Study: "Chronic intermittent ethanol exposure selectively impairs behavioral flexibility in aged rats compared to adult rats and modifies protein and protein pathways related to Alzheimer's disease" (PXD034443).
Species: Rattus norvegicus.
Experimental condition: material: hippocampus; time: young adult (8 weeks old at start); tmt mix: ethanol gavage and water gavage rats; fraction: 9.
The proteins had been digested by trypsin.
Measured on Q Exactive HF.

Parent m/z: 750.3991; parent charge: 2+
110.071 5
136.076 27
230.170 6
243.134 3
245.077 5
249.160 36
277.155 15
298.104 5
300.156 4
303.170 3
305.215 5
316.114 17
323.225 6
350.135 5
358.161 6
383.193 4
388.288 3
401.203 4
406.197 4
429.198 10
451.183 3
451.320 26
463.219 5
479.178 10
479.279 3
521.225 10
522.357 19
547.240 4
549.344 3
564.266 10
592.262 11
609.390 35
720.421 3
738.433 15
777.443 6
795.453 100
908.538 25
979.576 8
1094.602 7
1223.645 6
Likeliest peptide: YIEDAIGESAK[TMTpro]
Confidence in the match: secure, 99%
Also possible: -
Chemical formula: C60[13C]7H107N13[15N]2O23
Monoisotopic mass: 1498.7840 Da
Precursor mass error: -0.2 ppm
Share of listed intensity explained: 87%
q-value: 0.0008
From protein: Vesicular glutamate transporter 1 (Slc17a7, Q62634)
Protein's organism: Rattus norvegicus
Order not shown by the fragments: Y1-I2
Peak identities: 795.453 = y5 | 249.160 = a2 | 609.390 = y3 | 136.076 = immonium Y | 451.320 = y1 | 908.538 = y6 | 522.357 = y2 | 316.114 = int(EDA) | 277.155 = b2 | 738.433 = y4 | 592.262 = b5 | 521.225 = b4 | 564.266 = a5 | 429.198 = int(IEDA) | 979.576 = y7 | 1094.602 = y8 | 358.161 = int(IED) | 777.443 = y5-H2O | 1223.645 = y9 | 245.077 = int(ED) | 298.104 = int(EDA-H2O) | 305.215 = whole tag | 300.156 = int(DAI) | 406.197 = b3 | 243.134 = int(IE) | 720.421 = y4-H2O